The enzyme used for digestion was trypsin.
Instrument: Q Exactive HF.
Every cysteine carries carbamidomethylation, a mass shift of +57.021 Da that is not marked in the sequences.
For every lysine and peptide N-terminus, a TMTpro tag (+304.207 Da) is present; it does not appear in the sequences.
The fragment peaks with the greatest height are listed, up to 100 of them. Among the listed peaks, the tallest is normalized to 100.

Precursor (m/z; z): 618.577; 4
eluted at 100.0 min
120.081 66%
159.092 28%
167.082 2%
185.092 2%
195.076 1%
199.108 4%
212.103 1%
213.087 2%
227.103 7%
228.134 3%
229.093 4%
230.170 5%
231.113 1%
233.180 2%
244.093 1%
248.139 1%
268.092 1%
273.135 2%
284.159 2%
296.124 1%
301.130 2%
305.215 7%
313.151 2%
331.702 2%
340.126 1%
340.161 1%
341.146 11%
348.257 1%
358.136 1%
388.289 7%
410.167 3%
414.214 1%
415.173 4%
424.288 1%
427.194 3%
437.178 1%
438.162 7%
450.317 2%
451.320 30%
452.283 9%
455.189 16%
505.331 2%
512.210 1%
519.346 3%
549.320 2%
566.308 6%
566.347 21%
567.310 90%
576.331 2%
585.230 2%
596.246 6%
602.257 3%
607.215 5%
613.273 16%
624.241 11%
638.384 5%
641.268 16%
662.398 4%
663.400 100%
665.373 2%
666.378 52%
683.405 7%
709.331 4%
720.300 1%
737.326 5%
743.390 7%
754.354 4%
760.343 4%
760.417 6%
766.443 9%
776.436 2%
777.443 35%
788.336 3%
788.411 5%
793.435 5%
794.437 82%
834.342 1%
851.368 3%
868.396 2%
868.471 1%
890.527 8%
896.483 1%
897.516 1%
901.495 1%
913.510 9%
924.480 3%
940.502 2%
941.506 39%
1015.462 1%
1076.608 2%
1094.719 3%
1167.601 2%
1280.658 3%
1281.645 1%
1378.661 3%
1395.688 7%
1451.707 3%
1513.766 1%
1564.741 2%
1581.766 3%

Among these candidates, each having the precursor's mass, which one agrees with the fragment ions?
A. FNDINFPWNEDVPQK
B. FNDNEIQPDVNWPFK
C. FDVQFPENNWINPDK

C (FDVQFPENNWINPDK). Matches (b and y ions) = 6 for A, 2 for B and 15 for C.

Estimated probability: 99%
Explained peaks: y3 663.400, b2 567.310, b4 794.437, F immonium 120.081, b3 666.378, b5 941.506, y4 777.443, y1 451.320, W immonium 159.092, y2 566.347, int(PENNW) 641.268, int(PENN) 455.189, int(PEN) 341.146, a4 766.443, a5 913.510, b1 452.283, y5 890.527, int(PE) 227.103, b9 1395.688, tag ion 305.215, y4-NH3 760.417, a3 638.384, int(PENNWI) 754.354, int(NN) 229.093, int(NNW) 415.173, int(PE-CO) 199.108, b5-NH3 924.480, int(VQ) 228.134, b10 1581.766, b9-NH3 1378.661, int(PD) 213.087, int(PD-CO) 185.092, b7 1167.601, b10-NH3 1564.741, y6 1076.608, int(NW-CO) 273.135, int(NW) 301.130, y2-NH3 549.320, int(NP) 212.103, int(ENN) 358.136, a1 424.288, int(NWI) 414.214, int(EN) 244.093, b8 1281.645, y10-NH3 1513.766, int(ENN-H2O) 340.126